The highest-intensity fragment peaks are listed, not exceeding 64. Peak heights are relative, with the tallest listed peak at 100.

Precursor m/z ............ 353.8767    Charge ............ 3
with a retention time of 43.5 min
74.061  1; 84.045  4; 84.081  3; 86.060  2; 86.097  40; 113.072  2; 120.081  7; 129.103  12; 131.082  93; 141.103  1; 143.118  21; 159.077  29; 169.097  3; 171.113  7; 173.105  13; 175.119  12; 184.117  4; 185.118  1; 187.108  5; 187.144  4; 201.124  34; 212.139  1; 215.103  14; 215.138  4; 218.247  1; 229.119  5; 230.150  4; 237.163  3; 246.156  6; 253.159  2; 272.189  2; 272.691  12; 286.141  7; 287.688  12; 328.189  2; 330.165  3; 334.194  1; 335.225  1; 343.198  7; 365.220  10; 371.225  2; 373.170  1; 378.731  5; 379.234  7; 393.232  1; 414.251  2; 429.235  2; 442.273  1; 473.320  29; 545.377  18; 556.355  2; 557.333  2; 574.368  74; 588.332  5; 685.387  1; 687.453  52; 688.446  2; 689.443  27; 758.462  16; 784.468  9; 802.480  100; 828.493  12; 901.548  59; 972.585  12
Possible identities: {"SAVDITKVAR": "near certain"}
Molecular formula: C45H82N14O15 | Precursor error: -0.1 ppm | Share of listed intensity explained: 78% | Backbone bonds with an ion: 8 of 9 | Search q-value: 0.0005 | Protein: Gephyrin (GPHN, Q9NQX3) | Position in protein: 305-314 | Taxon: Homo sapiens | Neutral mass: 1058.608 Da | Order not shown by the fragments: K7-V8
Annotation: 175.119: y1, 246.156: y2, 473.320: y4, 237.163: y4^2+, 574.368: y5, 287.688: y5^2+, 687.453: y6, 802.480: y7, 901.548: y8, 972.585: y9, 159.077: b2, 373.170: b4, 556.355: y5-H2O, 335.225: y6-H2O^2+, 784.468: y7-H2O, 393.232: y7-NH3^2+, 442.273: y8-H2O^2+, 131.082: a2, 230.150: a3, 143.118: internal-AV-CO, 171.113: internal-AV, 187.108: internal-VD-CO, 187.144: internal-IT-CO, 201.124: internal-DI-CO, 215.103: internal-VD, 215.138: internal-IT, 229.119: internal-DI, 286.141: internal-AVD, 328.189: internal-VDI, 330.165: internal-DIT, 429.235: internal-VDIT, 74.061: immonium T, 84.081: immonium K-NH3, 86.097: immonium L/I

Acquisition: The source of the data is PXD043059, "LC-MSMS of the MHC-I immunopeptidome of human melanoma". This sample is of Homo sapiens origin. Sample conditions: extract: MHC class I immunoprecipitated peptides. Take into account that no protease digestion was applied to these peptides. Spectra were acquired on orbitrap.